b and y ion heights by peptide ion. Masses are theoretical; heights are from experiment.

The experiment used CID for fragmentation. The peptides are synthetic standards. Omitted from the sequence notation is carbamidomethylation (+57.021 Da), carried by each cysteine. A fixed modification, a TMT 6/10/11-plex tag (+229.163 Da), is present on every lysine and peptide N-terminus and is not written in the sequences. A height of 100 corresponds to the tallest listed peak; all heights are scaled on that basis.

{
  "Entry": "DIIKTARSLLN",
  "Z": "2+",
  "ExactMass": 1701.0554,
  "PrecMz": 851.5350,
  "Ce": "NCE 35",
  "peakList": [[345.197, 18, "b1"], [458.281, 5, "b2"], [550.858, 1, "b6++"], [566.356, 1, "y8++"], [571.365, 5, "b3"], [602.362, 3, "y5"], [622.898, 5, "y9++"], [628.908, 17, "b7++"], [672.424, 26, "b8++"], [673.399, 7, "y6"], [679.440, 55, "y10++"], [728.966, 61, "b9++"], [774.447, 11, "y7"], [785.508, 100, "b10++"], [928.623, 8, "b4"], [1029.671, 3, "b5"], [1100.708, 2, "b6"], [1131.705, 6, "y8"], [1244.789, 3, "y9"], [1256.809, 1, "b7"], [1343.841, 2, "b8"], [1357.873, 7, "y10"], [1456.925, 2, "b9"]]
}

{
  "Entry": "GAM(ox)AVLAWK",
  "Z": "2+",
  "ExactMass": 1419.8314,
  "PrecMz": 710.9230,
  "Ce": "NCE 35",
  "peakList": [[287.192, 12, "b1"], [358.229, 22, "b2"], [376.276, 83, "y1"], [458.795, 5, "y6++"], [505.264, 13, "b3"], [532.312, 3, "y7++"], [562.355, 83, "y2"], [567.831, 7, "y8++"], [576.301, 27, "b4"], [633.392, 100, "y3"], [675.370, 67, "b5"], [746.476, 75, "y4"], [788.454, 53, "b6"], [845.545, 40, "y5"], [859.491, 55, "b7"], [916.582, 42, "y6"], [1045.570, 20, "b8"], [1063.617, 13, "y7"], [1134.654, 5, "y8"]]
}

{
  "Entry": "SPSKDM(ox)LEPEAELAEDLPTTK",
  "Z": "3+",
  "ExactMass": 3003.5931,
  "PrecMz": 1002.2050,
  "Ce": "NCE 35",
  "peakList": [[317.202, 2, "b1"], [376.276, 5, "y1"], [429.776, 1, "b4++"], [477.323, 5, "y2"], [487.290, 20, "b5++"], [560.807, 2, "b6++"], [578.371, 4, "y3"], [617.349, 3, "b7++"], [675.424, 100, "y4"], [681.871, 25, "b8++"], [730.397, 2, "b9++"], [788.508, 36, "y5"], [794.918, 9, "b10++"], [821.940, 6, "y13++"], [830.437, 7, "b11++"], [886.462, 2, "y14++"], [894.958, 22, "b12++"], [903.535, 20, "y6"], [943.004, 3, "y15++"], [951.500, 38, "b13++"], [973.572, 9, "b5"], [987.019, 11, "b14++"], [1032.578, 20, "y7"], [1051.540, 23, "b15++"], [1103.615, 21, "y8"], [1109.053, 52, "b16++"], [1165.596, 63, "b17++"], [1214.122, 3, "b18++"], [1216.699, 10, "y9"], [1233.691, 3, "b7"], [1252.664, 1, "y18++"], [1264.646, 2, "b19++"], [1315.170, 2, "b20++"], [1344.706, 8, "y20++"], [1345.741, 7, "y10"], [1362.734, 14, "b8"], [1416.778, 6, "y11"], [1642.874, 14, "y13"], [1771.916, 1, "y14"]]
}

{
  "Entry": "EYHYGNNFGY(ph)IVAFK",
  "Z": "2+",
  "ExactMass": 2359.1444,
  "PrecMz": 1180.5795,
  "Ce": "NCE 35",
  "peakList": [[359.213, 23, "b1"], [376.276, 76, "y1"], [522.276, 31, "b2"], [523.344, 81, "y2"], [554.256, 3, "b7++"], [594.381, 89, "y3"], [627.791, 9, "b8++"], [656.301, 2, "b9++"], [659.335, 83, "b3"], [684.352, 3, "y9++"], [693.450, 53, "y4"], [741.373, 9, "y10++"], [769.884, 16, "y11++"], [777.816, 11, "b10++"], [806.534, 36, "y5"], [822.398, 75, "b4"], [834.358, 31, "b11++"], [851.416, 17, "y12++"], [879.420, 39, "b5"], [883.893, 30, "b12++"], [919.945, 32, "y13++"], [992.945, 43, "b14++"], [993.463, 80, "b6"], [1001.477, 40, "y14++"], [1049.563, 45, "y6"], [1106.585, 74, "y7"], [1107.506, 100, "b7"], [1253.653, 39, "y8"], [1254.574, 56, "b8"], [1311.596, 24, "b9"], [1367.696, 41, "y9"], [1481.739, 13, "y10"], [1538.761, 52, "y11"], [1554.625, 16, "b10"], [1667.709, 26, "b11"], [1701.824, 27, "y12"], [1766.778, 31, "b12"], [1837.815, 28, "b13"], [1838.883, 55, "y13"], [1984.883, 19, "b14"]]
}

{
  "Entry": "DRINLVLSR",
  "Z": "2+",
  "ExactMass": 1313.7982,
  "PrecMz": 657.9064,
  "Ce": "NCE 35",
  "peakList": [[262.151, 2, "y2"], [345.197, 15, "b1"], [375.235, 2, "y3"], [407.761, 1, "y7++"], [421.258, 2, "b5++"], [470.793, 8, "b6++"], [474.303, 4, "y4"], [485.811, 100, "y8++"], [501.298, 6, "b2"], [527.335, 18, "b7++"], [570.851, 13, "b8++"], [587.388, 5, "y5"], [614.382, 12, "b3"], [701.430, 4, "y6"], [728.425, 2, "b4"], [814.515, 16, "y7"], [841.509, 7, "b5"], [940.578, 6, "b6"], [970.616, 11, "y8"], [1053.662, 6, "b7"], [1140.694, 14, "b8"]]
}

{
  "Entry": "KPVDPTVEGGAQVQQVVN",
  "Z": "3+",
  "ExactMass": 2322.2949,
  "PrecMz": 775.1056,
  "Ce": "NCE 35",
  "peakList": [[449.792, 20, "b4++"], [587.315, 13, "y5"], [598.376, 20, "b7++"], [662.897, 27, "b8++"], [719.919, 13, "b10++"], [755.438, 27, "b11++"], [814.442, 7, "y7"], [819.467, 40, "b12++"], [933.030, 67, "b14++"], [997.060, 27, "b15++"], [999.522, 7, "y10"], [1046.594, 100, "b16++"], [1096.677, 13, "b6"]]
}

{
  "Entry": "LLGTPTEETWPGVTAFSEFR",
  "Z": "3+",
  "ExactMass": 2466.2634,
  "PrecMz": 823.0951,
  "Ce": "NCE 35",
  "peakList": [[322.187, 4, "y2"], [343.254, 4, "b1"], [429.211, 1, "y7++"], [451.230, 5, "y3"], [456.338, 2, "b2"], [513.360, 2, "b3"], [538.262, 13, "y4"], [555.783, 41, "y10++"], [614.407, 13, "b4"], [648.822, 14, "y11++"], [685.330, 15, "y5"], [699.346, 3, "y12++"], [711.460, 2, "b5"], [756.367, 16, "y6"], [763.867, 2, "y13++"], [812.508, 2, "b6"], [828.389, 1, "y14++"], [857.415, 32, "y7"], [927.439, 3, "y16++"], [941.551, 7, "b7"], [956.484, 4, "y8"], [1013.505, 9, "y9"], [1063.016, 10, "y19++"], [1070.593, 11, "b8"], [1110.558, 100, "y10"], [1171.641, 19, "b9"], [1296.637, 4, "y11"], [1357.720, 31, "b10"], [1454.773, 1, "b11"], [1610.863, 1, "b13"]]
}

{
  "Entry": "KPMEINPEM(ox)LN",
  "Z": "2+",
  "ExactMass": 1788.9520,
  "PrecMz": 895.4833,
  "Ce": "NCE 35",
  "peakList": [[393.180, 3, "y3"], [522.223, 2, "y4"], [529.328, 5, "b5++"], [586.349, 40, "b6++"], [587.428, 48, "b1"], [619.276, 22, "y5"], [634.875, 8, "b7++"], [699.397, 73, "b8++"], [733.319, 8, "y6"], [772.914, 92, "b9++"], [815.521, 22, "b3"], [829.457, 65, "b10++"], [846.403, 8, "y7"], [944.564, 16, "b4"], [975.445, 2, "y8"], [1057.648, 32, "b5"], [1171.691, 100, "b6"], [1203.538, 13, "y10"], [1397.786, 10, "b8"]]
}

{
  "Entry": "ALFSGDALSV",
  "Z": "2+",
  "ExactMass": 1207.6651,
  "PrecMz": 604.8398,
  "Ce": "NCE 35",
  "peakList": [[205.118, 31, "y2"], [318.202, 3, "y3"], [414.291, 7, "b2"], [561.360, 17, "b3"], [648.392, 7, "b4"], [820.440, 10, "b6"], [891.477, 45, "b7"], [1004.561, 100, "b8"]]
}